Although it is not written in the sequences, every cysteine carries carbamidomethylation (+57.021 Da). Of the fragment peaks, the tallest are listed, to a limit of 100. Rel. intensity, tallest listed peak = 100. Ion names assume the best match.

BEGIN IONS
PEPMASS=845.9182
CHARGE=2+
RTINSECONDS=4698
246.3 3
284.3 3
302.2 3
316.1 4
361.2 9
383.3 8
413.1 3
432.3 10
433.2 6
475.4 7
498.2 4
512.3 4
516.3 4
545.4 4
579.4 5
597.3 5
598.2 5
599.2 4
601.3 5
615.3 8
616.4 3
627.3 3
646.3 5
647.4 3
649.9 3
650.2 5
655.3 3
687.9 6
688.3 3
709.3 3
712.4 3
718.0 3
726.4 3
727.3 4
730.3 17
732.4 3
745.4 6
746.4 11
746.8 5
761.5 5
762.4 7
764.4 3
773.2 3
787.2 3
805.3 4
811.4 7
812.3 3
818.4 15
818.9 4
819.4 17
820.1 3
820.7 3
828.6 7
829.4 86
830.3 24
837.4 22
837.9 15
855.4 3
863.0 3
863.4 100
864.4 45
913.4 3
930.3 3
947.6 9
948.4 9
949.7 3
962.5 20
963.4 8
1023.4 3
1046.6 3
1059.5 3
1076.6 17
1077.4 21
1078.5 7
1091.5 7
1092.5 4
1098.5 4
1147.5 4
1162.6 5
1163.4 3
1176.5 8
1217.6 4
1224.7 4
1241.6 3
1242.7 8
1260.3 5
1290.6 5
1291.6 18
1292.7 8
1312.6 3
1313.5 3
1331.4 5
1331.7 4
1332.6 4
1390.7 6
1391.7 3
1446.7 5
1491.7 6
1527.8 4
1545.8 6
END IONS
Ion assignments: y2 246.3, b3-H2O 284.3, b3 302.2, y3 361.2, b4-H2O 383.3, y4 432.3, b5-H2O 498.2, b5 516.3, y5 545.4, b6-H2O 597.3, b6 615.3, b6 isotope 616.4, y6 646.3, y6 isotope 647.4, b7-H2O 726.4, y7 761.5, y8 818.4, prec-NH3++ 837.9, b8-H2O 855.4, y9 947.6, y10-NH3 1059.5, y10 1076.6, b12-H2O 1241.6, y12 1290.6, b13-H2O 1312.6
Best candidate: TVTVDVEEGDTIADVK
Chance of being right: 90%
Mods: none | Molecular formula: C71H119N17O30 | Mass error: -5.3 ppm | Cleavages seen: 12 of 15 | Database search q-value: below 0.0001 | Neutral mass: 1689.822 Da

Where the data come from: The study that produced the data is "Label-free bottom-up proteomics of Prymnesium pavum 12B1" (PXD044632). This one is from Prymnesium parvum. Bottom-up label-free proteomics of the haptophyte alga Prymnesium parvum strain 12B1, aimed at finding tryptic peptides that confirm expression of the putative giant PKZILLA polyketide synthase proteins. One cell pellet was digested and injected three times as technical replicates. Experimental condition: strain: 12B1; material: lyophilized cell pellet; extract: tryptic peptides (urea/SDS lysate). Peptides were produced with trypsin as the protease. Which instrument and fragmentation? Orbitrap Fusion and CID. MS2 resolution: low (0.5 m/z tolerance).